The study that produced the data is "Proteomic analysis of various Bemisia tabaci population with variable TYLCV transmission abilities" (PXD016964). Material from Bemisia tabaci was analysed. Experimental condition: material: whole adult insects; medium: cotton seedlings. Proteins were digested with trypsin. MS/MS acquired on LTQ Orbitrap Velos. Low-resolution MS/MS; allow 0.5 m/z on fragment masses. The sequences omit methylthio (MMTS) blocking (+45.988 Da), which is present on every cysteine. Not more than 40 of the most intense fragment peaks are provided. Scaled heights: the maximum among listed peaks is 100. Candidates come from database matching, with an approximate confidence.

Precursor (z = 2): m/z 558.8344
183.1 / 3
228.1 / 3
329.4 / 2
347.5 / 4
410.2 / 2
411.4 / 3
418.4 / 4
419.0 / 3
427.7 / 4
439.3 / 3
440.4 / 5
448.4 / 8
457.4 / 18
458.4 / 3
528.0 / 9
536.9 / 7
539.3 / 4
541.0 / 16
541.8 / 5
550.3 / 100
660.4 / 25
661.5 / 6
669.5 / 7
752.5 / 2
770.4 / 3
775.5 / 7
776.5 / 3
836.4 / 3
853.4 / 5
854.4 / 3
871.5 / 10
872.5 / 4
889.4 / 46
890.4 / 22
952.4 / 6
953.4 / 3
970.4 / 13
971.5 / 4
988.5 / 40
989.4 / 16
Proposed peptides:
* KVNDVLTTVK, 99%
Modified residues: none
Molecular formula: C49H89N13O16
Monoisotopic mass: 1115.6550 Da
Explained intensity: 81%
Bonds covered: 8 of 9
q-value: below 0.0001
From protein: SP33.23 (A0A7S5HGA9)
Taxon: Bemisia tabaci
Residues the ladder does not order: V5-L6
Ions assigned:
183.1 / 3 (none)
228.1 / 3 (none)
329.4 / 2 (none)
347.5 / 4 (none)
410.2 / 2 (none)
411.4 / 3 (none)
418.4 / 4 (none)
419.0 / 3 (none)
427.7 / 4 (none)
439.3 / 3 (b4-H2O)
440.4 / 5 (none)
448.4 / 8 (y4)
457.4 / 18 (b4)
458.4 / 3 (b4 13C)
528.0 / 9 (none)
536.9 / 7 (none)
539.3 / 4 (b5-NH3)
541.0 / 16 (none)
541.8 / 5 (none)
550.3 / 100 (prec-H2O(2+))
660.4 / 25 (y6)
661.5 / 6 (y6 13C)
669.5 / 7 (b6)
752.5 / 2 (b7-H2O)
770.4 / 3 (b7)
775.5 / 7 (y7)
776.5 / 3 (y7 13C)
836.4 / 3 (none)
853.4 / 5 (b8-H2O)
854.4 / 3 (none)
871.5 / 10 (b8)
872.5 / 4 (none)
889.4 / 46 (y8)
890.4 / 22 (y8 13C)
952.4 / 6 (b9-H2O)
953.4 / 3 (b9-H2O 13C)
970.4 / 13 (b9)
971.5 / 4 (none)
988.5 / 40 (y9)
989.4 / 16 (y9 13C)